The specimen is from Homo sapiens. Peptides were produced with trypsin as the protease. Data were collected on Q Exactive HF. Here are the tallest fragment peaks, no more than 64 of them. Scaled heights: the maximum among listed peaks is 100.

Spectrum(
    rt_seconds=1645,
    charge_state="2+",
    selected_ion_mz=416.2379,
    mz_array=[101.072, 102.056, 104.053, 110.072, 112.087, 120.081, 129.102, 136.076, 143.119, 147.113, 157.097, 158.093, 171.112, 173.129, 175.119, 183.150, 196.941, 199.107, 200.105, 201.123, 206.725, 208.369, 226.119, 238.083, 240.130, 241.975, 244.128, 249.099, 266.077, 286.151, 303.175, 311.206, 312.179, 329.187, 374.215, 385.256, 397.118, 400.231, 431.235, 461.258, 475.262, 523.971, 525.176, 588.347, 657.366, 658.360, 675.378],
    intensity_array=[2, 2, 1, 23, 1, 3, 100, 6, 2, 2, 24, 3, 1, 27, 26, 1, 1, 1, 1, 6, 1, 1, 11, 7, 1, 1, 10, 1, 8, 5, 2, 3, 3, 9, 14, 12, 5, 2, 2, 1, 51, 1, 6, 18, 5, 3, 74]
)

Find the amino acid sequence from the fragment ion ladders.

The precursor at m/z 416.2379, charge 2+, has a neutral mass of 830.461 Da.

y series, C-terminal end first, starting from the mass of water plus a proton (19.018):
y1 175.119: +156.101 = R
y2 303.175: +128.056 = Q
y3 374.215: +71.040 = A
y4 475.262: +101.047 = T
y5 588.347: +113.085 = L/I
y6 675.378: +87.031 = S
Interval from the last y ion to the full peptide (MH+): 156.09 = a gap, perhaps R, or G + V

From a start of one proton (1.007), the b ions read from the N-terminal end:
b? 157.097: +156.090 = a gap, perhaps R, or G + V
b? 244.128: +87.031 = S

These singly charged ions give only part of the sequence: <gap 156.090>SLTAQR. Mass does not tell L from I, so L stands for either.

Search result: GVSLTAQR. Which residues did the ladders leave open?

The gap of 156.090 is GV, calculated 156.090.
Total: 830.461 Da calculated, 830.461 Da from the precursor.

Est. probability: 99%
Annotation: 101.07 imm. Q, 112.09 imm. R-NH3, 129.10 a2, 157.10 b2, 158.09 y1-NH3, 173.13 internal SL-CO, 175.12 y1, 200.11 internal AQ, 201.12 internal SL, 226.12 b3-H2O, 244.13 b3, 286.15 y2-NH3, 303.18 y2, 329.19 y6-H2O²⁺, 374.22 y3, 475.26 y4, 588.35 y5, 675.38 y6